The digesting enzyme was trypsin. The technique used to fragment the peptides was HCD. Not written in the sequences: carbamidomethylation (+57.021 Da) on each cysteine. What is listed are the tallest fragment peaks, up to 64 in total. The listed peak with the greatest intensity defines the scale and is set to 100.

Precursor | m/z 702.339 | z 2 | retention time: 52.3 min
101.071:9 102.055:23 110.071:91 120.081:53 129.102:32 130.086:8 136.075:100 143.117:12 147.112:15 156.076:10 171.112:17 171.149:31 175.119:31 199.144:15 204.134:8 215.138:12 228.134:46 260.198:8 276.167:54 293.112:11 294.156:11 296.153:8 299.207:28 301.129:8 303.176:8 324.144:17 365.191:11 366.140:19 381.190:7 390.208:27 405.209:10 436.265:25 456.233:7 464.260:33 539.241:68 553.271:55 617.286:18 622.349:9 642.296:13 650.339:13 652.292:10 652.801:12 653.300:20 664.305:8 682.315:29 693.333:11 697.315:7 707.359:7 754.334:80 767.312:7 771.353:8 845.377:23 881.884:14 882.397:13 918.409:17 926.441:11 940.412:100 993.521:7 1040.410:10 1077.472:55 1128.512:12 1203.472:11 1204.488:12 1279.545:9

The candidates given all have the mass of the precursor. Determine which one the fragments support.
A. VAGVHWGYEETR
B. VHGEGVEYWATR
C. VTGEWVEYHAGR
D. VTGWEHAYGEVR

Candidate A, VAGVHWGYEETR. Series b and y, matched ions: 16 for A, 5 for B, 3 for C and 2 for D.

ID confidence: confident
Identified fragments:
- Imm-E, 102.06
- Imm-H, 110.07
- Imm-Y, 136.08
- a2, 143.12
- b2, 171.11
- y1, 175.12
- b3, 228.13
- y2, 276.17
- int. YE, 293.11
- int. GVH, 294.16
- int. HW, 324.14
- int. AGVH, 365.19
- y3, 405.21
- a5, 436.27
- b5, 464.26
- y8^2, 539.24
- y10^2, 617.29
- a6, 622.35
- b6, 650.34
- y11^2, 652.80
- precursor-H2O^2, 693.33
- y5, 697.32
- b7, 707.36
- y6, 754.33
- y7, 940.41
- y8, 1077.47
- b10, 1128.51